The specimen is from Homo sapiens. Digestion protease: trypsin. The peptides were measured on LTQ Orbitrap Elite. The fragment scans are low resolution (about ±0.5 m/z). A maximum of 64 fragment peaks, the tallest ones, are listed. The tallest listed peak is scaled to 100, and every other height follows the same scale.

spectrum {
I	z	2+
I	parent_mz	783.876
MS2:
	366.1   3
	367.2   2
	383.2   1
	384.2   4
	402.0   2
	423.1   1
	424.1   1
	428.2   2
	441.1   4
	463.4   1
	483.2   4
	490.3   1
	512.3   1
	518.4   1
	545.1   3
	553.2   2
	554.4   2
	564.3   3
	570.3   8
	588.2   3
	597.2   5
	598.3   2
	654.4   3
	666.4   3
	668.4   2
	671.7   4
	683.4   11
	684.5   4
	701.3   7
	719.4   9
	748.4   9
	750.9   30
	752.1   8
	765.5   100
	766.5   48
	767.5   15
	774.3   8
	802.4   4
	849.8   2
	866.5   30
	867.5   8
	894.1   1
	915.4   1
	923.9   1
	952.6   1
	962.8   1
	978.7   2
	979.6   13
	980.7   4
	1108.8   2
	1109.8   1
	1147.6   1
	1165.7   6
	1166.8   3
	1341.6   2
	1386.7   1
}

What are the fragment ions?
y4 (483.2), y5 +N (597.2), y6 +A (668.4), y7 +P (765.5), y8 +T (866.5), y9 +L (979.6), y11 +GE (1165.7), y14 2+ +GSQ (719.4), b6 (588.2), b7 +L (701.3), b8 +T (802.4), y7-NH3 (748.4), y11-H2O (1147.6), b4-H2O (384.2), b5-H2O (441.1), b6-H2O (570.3), b7-H2O (683.4), y5 isotope (598.3), b7-H2O isotope (684.5), y7 isotope (766.5), y8 isotope (867.5), y9 isotope (980.7), y11 isotope (1166.8)

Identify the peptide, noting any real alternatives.
- EGSQGELTPANSQSR(+6) | firm, 99%

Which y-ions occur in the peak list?
y4, y5, y6, y7, y8, y9, y11 and y14.

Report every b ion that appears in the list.
b6, b7 and b8.

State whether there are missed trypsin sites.
No site was missed.